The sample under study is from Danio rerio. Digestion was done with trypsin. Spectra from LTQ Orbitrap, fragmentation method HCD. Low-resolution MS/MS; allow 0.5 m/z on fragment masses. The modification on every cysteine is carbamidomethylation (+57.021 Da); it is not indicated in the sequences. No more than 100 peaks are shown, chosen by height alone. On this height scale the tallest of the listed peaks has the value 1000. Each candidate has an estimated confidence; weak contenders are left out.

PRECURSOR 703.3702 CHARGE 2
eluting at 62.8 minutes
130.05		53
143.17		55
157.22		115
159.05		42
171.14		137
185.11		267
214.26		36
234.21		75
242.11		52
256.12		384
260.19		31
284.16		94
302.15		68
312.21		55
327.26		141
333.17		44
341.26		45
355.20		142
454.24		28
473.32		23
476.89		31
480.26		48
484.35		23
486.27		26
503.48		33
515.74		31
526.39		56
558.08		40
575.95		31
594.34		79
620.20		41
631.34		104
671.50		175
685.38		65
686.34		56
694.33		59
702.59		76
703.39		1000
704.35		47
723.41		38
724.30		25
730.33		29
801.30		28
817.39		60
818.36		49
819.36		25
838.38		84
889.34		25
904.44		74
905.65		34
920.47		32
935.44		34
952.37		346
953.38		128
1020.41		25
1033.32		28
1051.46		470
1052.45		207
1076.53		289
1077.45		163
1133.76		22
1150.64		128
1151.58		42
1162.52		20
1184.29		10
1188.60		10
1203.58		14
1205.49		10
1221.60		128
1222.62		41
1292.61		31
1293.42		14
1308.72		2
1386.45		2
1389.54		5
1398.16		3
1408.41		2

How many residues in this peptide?
The peptide is 13 residues long.

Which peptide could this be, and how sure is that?
LAAVVNDENFVSK (confidence 99%)

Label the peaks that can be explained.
[(1051.46, "y9"), (256.12, "b3"), (952.37, "y8"), (185.11, "b2"), (1052.45, "y9 isotope"), (355.20, "b4"), (327.26, "a4"), (1221.60, "y11"), (953.38, "y8 isotope"), (1150.64, "y10"), (157.22, "a2"), (838.38, "y7"), (594.34, "y5"), (234.21, "y2"), (694.33, "prec-H2O++"), (526.39, "y9++"), (130.05, "y1-NH3"), (480.26, "y4"), (333.17, "y3"), (1151.58, "y10 isotope"), (1222.62, "y11 isotope"), (723.41, "y6"), (935.44, "y8-NH3"), (476.89, "y8++"), (575.95, "y10++"), (1292.61, "y12"), (454.24, "b5"), (1293.42, "y12 isotope"), (1203.58, "y11-H2O")]

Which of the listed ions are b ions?
b2, b3, b4 and b5.